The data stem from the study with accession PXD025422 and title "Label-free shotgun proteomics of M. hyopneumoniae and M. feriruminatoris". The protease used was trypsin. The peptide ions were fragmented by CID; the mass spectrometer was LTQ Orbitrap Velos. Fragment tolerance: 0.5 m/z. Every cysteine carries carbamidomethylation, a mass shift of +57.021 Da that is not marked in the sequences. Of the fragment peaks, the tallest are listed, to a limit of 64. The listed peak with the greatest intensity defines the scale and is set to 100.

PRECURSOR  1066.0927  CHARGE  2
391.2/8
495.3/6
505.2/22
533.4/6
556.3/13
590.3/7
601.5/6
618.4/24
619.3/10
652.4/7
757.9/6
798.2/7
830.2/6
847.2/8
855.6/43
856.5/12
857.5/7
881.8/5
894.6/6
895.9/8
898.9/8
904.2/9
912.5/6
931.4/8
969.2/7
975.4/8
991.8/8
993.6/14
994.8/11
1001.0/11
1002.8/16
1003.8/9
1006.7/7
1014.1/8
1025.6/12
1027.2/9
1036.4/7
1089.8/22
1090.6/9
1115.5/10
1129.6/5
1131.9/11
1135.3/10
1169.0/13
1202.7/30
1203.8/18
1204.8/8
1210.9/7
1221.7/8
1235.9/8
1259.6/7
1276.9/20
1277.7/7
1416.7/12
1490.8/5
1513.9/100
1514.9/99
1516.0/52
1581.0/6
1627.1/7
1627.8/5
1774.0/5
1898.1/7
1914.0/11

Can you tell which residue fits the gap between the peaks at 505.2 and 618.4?
The match is leucine or isoleucine (L/I): gap 113.2, residue mass 113.1.

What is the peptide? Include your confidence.
NINYIPDVLSFPSNLIIAK
Confidence in the match: 0.99

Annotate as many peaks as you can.
b4 at 505.2; a5 at 590.3; b5-NH3 at 601.5; b5 at 618.4; b5+i at 619.3; b7 at 830.2; y8 at 855.6; y8+i at 856.5; y16²⁺ at 895.9; b8-NH3 at 912.5; y9 at 1002.8; y9+i at 1003.8; b9-NH3 at 1025.6; y10 at 1089.8; y10+i at 1090.6; b10 at 1129.6; y11 at 1202.7; y11+i at 1203.8; b11-NH3 at 1259.6; b11 at 1276.9; y13 at 1416.7; y14 at 1513.9; y14+i at 1514.9; y15 at 1627.1; b17 at 1914.0

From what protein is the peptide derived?
Endoribonuclease YbeY (ybeY, Q601H8, Mesomycoplasma hyopneumoniae), residues 59 to 77.